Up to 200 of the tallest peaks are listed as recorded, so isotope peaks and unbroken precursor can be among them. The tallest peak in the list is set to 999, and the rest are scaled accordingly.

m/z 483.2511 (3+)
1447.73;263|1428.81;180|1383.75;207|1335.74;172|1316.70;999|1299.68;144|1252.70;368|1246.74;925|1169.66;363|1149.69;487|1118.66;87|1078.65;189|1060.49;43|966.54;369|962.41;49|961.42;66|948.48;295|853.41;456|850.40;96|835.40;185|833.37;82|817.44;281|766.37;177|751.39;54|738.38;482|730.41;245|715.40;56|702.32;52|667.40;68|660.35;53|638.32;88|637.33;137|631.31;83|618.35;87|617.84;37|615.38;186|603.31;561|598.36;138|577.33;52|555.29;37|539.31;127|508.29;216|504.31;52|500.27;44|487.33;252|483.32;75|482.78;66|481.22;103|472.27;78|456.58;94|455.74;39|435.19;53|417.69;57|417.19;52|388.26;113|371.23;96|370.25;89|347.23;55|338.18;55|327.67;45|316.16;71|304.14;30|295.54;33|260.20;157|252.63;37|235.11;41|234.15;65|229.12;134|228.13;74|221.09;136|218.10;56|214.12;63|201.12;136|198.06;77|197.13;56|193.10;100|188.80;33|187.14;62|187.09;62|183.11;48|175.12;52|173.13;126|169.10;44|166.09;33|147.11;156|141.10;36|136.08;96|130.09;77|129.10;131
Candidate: MM[Oxidation]RPVSDQVQIK
Estimated probability: 55%
Next best: M[Oxidation]MRPVSDQVQIK, probability 40%
Localization is not certain.
Source protein: PAT complex subunit CCDC47 (Ccdc47, Q9D024) | Taxon: Mus musculus
Fragment annotation under the best match: y(11) = 1316.70; a(5) = 603.31; y(11)-CH4SO = 1252.70; y(10) = 1169.66; y(7) = 817.44; prec = 1447.73; y(4) = 487.33; y(6) = 730.41; y(5) = 615.38; y(2) = 260.20; y(1) = 147.11; y(11)-NH3 = 1299.68; y(5)-NH3 = 598.36; y(1)-H2O = 129.10; y(3) = 388.26; b(8)^2+ = 481.22; y(3)-NH3 = 371.23; y(3)-H2O = 370.25; b(5) = 631.31; b(7) = 833.37; y(1)-NH3 = 130.09; b(5)^2+ = 316.16; b(8) = 961.42; b(3)^2+ = 218.10; b(3) = 435.19; b(7)^2+ = 417.19; int(M[Oxidation]RPV) = 500.27; b(9) = 1060.49

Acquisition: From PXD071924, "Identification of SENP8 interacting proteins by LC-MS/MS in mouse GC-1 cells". Organism of origin: Mus musculus. Sample details: strain: GC-1 spermatogonial cell line; material: cell lysate; genotype: Flag-SENP8 overexpression; extract: anti-Flag immunoprecipitation, in-gel digest. Protein digestion was performed with trypsin. MS instrument: Orbitrap Fusion Lumos. Peaks come from MaxQuant's processed lists, in which most multiply charged fragments are given as 1+.